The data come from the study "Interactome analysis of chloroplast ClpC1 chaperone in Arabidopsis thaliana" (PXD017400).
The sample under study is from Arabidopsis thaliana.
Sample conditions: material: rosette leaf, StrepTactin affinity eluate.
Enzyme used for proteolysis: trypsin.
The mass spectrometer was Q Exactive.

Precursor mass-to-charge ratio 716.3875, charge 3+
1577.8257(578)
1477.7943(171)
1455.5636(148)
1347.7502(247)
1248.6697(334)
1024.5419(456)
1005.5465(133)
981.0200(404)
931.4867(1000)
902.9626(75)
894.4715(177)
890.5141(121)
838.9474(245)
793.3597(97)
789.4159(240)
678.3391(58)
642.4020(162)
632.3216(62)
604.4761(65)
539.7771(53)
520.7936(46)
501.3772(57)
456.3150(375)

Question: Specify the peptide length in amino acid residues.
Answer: Number of residues: 19.

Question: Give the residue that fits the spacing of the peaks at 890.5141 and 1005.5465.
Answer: The match is aspartate (D): gap 115.0324, residue mass 115.0269.

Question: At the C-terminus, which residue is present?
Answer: Lysine, K.

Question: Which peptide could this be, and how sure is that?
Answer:
1) VSVGQVTEVDKDTFWPIVK	0.99

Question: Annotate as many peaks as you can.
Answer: [(456.3150, "y4"), (642.4020, "y5"), (789.4159, "y13(2+)"), (838.9474, "y14(2+)"), (890.5141, "y7"), (894.4715, "y15-NH3(2+)"), (902.9626, "y15(2+)"), (931.4867, "y16(2+)"), (981.0200, "y17(2+)"), (1005.5465, "y8"), (1024.5419, "y18(2+)"), (1248.6697, "y10"), (1347.7502, "y11"), (1577.8257, "y13")]